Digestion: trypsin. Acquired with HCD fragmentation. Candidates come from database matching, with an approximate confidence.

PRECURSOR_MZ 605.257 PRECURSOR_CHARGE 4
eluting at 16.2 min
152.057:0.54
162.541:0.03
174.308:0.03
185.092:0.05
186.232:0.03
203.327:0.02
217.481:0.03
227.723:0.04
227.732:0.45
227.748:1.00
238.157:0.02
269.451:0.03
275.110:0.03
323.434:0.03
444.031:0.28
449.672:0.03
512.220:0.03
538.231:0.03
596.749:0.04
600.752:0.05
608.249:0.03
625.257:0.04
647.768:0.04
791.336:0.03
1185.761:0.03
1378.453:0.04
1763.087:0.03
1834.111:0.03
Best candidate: SPTSDHVNGHC(cam)TSPTSQSC(cam)SSGK
ID confidence: uncertain
Precursor neutral mass: 2416.999 Da
Fragment annotation: 600.752: parent-H2O++++; 185.092: b(2); 625.257: b(6); 596.749: b(11)++; 538.231: y(5)